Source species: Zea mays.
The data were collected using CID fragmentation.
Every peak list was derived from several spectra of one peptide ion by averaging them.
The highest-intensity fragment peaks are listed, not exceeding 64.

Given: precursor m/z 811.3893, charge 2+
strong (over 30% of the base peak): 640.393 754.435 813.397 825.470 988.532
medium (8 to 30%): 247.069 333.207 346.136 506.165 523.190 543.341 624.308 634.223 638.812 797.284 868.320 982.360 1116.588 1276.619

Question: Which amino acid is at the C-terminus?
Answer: The residue is lysine (K).

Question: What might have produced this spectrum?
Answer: DMVC(+57.02)QYANPPISVK, probability 99%

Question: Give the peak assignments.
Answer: 247.069 (b2+), 333.207 (y3+), 346.136 (b3+), 506.165 (b4+), 523.190 (C(+57.02)QYA internal), 543.341 (y5+), 634.223 (b5+), 638.812 (y11++), 640.393 (y6+), 754.435 (y7+), 797.284 (b6+), 825.470 (y8+), 868.320 (b7+), 982.360 (b8+), 988.532 (y9+), 1116.588 (y10+), 1276.619 (y11+)

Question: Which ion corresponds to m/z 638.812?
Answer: That peak, m/z 638.812, is y11++: the last 11 residues (CQYANPPISVK), charge 2+.